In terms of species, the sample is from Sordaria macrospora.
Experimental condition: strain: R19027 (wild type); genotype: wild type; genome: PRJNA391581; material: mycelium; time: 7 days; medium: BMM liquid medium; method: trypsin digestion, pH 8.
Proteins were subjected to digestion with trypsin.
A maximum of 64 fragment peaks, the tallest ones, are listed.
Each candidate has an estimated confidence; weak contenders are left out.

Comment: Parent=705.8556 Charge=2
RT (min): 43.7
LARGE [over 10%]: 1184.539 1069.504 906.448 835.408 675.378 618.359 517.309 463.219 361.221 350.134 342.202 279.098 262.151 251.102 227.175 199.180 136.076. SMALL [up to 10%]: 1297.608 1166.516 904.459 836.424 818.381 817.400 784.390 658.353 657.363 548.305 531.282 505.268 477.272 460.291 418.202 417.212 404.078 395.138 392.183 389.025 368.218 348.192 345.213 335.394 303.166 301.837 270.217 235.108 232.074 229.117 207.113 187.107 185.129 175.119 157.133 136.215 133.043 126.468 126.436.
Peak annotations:
  835.41 y8+
  906.45 y9+
  1184.54 y11+
  199.18 a2+
  675.38 y7+
  342.20 b3+
  1069.50 y10+
  227.18 b2+
  251.10 DY-CO internal
  517.31 y5+
  350.13 DYA internal
  279.10 DY internal
  136.08 Y immonium
  463.22 LDYA internal
  361.22 y3+
  618.36 y6+
  262.15 y2+
  477.27 a4+
  392.18 LDY internal
  175.12 y1+
  235.11 YA internal
  818.38 y8-NH3+
  395.14 YAC[Carbamidomethyl] internal
  1297.61 y12+
  229.12 LD internal
  207.11 YA-CO internal
  133.04 C(cam) immonium
  657.36 y7-H2O+
  817.40 y8-H2O+
  1166.52 y11-H2O+
  460.29 y4+
  232.07 AC[Carbamidomethyl] internal
  658.35 y7-NH3+
  505.27 b4+
  418.20 y8++
  187.11 VS internal
Peptide: LLDYAC[Carbamidomethyl]GTGVVSR (prob. 99%)
Molecular formula: C60H99N17O20S; Theoretical neutral mass: 1409.6973 Da; Error: -0.5 ppm; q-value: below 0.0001; Protein match: S-adenosyl-L-methionine-dependent methyltransferase (SMACR_06796, A0A8S8ZM04); Protein positions: 55-67; Measured neutral mass: 1409.697 Da; Residues the ladder does not order: none